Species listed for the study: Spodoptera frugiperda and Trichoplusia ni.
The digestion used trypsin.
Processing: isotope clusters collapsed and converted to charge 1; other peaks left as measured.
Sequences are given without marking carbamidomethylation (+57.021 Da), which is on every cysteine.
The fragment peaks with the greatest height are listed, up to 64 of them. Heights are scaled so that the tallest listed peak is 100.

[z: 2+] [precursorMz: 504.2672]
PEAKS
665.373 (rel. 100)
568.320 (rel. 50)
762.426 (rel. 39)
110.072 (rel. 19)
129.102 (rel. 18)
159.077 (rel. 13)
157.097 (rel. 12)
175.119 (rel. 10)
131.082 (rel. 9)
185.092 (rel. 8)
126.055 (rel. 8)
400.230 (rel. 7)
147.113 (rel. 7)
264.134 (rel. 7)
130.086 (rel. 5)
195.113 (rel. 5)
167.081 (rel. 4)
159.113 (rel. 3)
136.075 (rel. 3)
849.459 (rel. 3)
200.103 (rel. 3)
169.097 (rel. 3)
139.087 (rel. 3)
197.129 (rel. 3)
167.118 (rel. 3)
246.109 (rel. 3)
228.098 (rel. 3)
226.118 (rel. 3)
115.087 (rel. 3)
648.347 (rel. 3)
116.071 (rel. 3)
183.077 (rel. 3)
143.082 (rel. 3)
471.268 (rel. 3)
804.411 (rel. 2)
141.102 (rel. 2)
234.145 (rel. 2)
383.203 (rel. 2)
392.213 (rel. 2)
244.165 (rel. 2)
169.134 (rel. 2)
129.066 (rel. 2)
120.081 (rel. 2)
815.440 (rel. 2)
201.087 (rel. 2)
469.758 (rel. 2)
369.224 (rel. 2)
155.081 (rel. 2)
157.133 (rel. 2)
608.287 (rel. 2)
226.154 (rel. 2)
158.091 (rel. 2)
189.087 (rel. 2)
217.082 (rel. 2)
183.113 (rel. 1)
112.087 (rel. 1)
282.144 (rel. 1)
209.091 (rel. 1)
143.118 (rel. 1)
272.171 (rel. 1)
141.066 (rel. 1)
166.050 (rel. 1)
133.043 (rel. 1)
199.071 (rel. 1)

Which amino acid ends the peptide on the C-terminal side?
Arginine, written R.

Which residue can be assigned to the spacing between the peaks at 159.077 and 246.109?
The distance between the peaks is 87.032, which fits the residue mass of serine (S), 87.032.

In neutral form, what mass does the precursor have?
Subtract 1.00728 from the m/z and multiply the result by 2: 1006.520 Da.

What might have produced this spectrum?
SASPPPAPQR, probability 99%

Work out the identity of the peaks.
- 175.119: y1
- 400.230: y3
- 471.268: y4
- 568.320: y5
- 665.373: y6
- 762.426: y7
- 849.459: y8
- 159.077: b2
- 246.109: b3
- 158.091: y1-17
- 383.203: y3-17
- 648.347: y6-17
- 141.066: b2-18
- 228.098: b3-18
- 131.082: a2
- 141.102: PA-28 internal
- 157.097: SP-28 internal
- 167.081: SP-18 internal
- 167.118: PP-28 internal
- 169.097: PA internal
- 185.092: SP internal
- 195.113: PP internal
- 226.118: PQ internal
- 264.134: SPP-18 internal
- 282.144: SPP internal
- 112.087: immonium R-17

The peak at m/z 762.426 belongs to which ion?
It is y7 at m/z 762.426: the last 7 residues (PPPAPQR), charge 1+.

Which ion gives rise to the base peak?
The m/z 665.373 peak is y6, meaning the last 6 residues (PPAPQR), charge 1+.